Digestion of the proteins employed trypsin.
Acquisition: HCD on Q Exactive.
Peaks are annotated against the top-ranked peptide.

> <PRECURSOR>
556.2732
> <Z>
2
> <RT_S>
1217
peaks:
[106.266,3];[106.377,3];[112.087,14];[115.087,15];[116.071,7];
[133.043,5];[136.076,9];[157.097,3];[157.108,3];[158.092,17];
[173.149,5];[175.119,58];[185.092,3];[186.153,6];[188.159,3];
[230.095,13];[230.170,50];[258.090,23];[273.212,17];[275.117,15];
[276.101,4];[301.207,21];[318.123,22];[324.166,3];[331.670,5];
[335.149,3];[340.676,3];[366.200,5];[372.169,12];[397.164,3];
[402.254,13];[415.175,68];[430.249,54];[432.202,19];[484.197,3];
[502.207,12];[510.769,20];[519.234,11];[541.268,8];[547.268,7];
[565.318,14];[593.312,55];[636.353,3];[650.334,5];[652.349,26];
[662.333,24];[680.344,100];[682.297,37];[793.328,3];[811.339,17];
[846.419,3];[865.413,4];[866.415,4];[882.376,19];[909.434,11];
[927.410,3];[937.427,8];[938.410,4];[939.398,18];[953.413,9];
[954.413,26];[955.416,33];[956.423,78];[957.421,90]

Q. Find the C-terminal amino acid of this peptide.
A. R, arginine.

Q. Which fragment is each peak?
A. Imm-R-NH3 = 112.087; Imm-C(cam) = 133.043; Imm-Y = 136.076; int. SP-CO = 157.097; y1-H2O = 157.108; y1-NH3 = 158.092; y1 = 175.119; int. SP = 185.092; int. PC[Carbamidomethyl]-CO = 230.095; whole tag = 230.170; int. PC[Carbamidomethyl] = 258.090; a1 = 273.212; b1 = 301.207; y2-NH3 = 318.123; y2 = 335.149; y6-H2O²⁺ = 397.164; a2 = 402.254; y3-NH3 = 415.175; b2 = 430.249; y3 = 432.202; y4-NH3 = 502.207; y4 = 519.234; prec-H2O²⁺ = 547.268; a3 = 565.318; b3 = 593.312; a4 = 652.349; b4-H2O = 662.333; b4 = 680.344; y5 = 682.297; y6-H2O = 793.328; y6 = 811.339; a6 = 909.434; b6 = 937.427

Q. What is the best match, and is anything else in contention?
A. {"[TMT6plex]-AEYSPC[Carbamidomethyl]R": 0.99}